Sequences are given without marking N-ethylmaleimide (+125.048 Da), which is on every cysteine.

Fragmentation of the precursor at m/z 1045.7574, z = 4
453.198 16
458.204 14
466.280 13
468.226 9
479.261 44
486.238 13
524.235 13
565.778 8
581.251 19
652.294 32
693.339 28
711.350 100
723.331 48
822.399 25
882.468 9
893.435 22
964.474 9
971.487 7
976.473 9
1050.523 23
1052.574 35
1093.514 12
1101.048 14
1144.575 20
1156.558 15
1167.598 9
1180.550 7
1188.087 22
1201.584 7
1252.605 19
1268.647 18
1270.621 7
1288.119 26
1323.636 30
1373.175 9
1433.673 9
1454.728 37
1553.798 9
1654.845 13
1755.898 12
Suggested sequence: MTPQPGVPPEEAGAAVAAESSTGTWTTVWTDGLTSLDRYK as its M+2 isotope
Est. probability: 0.99
Other candidates: none
Mods: none
Monoisotopic mass: 4176.9950 Da
Bonds covered: 19 of 39
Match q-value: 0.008
Neutral mass: 4179.000 Da (M+2 peak)
Order not fixed by the main ion series: M1-Q4, P5-V7, P8-A15, G23-T24, G32-L33, T34-D37, R38-K40
Fragment ions: [(711.35, "b7"), (479.26, "internal PQPGV"), (1454.73, "y12"), (1052.57, "y9"), (1323.64, "y24^2"), (693.34, "b7-18"), (1288.12, "y23^2"), (1050.52, "y18^2"), (1188.09, "y21^2"), (1252.61, "y22^2"), (1268.65, "y11"), (453.20, "internal PPEE"), (1156.56, "y33^3"), (1101.05, "y19^2"), (458.20, "b4"), (466.28, "y3"), (1654.85, "y14"), (524.24, "internal PPEEA"), (1755.90, "y15"), (1553.80, "y13"), (882.47, "y7"), (1373.18, "y25^2"), (1167.60, "y10"), (1433.67, "b15"), (971.49, "y16^2")]

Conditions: enzyme=trypsin. The peptide ions were fragmented by HCD; the mass spectrometer was Q Exactive HF.